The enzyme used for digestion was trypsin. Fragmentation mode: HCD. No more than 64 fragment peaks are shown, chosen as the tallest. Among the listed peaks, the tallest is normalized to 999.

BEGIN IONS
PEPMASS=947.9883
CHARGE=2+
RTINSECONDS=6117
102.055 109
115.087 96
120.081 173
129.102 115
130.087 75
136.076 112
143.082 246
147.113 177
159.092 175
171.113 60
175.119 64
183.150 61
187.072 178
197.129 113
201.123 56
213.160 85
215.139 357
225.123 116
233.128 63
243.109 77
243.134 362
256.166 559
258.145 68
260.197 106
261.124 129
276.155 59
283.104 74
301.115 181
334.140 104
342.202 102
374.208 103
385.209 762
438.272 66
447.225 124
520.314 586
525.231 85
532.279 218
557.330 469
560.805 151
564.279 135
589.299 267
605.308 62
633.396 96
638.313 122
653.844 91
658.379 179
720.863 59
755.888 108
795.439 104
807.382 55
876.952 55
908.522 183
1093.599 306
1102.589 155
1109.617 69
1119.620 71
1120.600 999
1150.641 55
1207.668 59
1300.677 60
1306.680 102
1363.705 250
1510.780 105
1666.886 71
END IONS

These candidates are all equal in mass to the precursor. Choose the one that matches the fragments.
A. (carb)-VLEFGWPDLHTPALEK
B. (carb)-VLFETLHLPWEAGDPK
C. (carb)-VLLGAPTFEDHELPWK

A, namely (carb)-VLEFGWPDLHTPALEK. Ion types: b and y; matched: 19 for A, 7 for B and 4 for C.

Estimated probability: 99%
Fragment annotation:
1120.600,y10
385.209,b3
256.166,b2
557.330,y5
243.134,internal LE
215.139,internal LE-CO
589.299,b5
1363.705,y12
143.082,b1
532.279,b4
908.522,y8
658.379,y6
147.113,y1
159.092,imm. W
120.081,imm. F
1102.589,y10-H2O
560.805,y10 2+
564.279,internal PDLHT
447.225,internal LEFG
225.123,internal LE-H2O
129.102,y1-H2O
102.055,imm. E
755.888,y13 2+
1510.780,y13
334.140,internal EFG
795.439,y7
1306.680,y11
115.087,a1
653.844,y11 2+
130.087,y1-NH3
258.145,y2-H2O
276.155,y2
876.952,y15 2+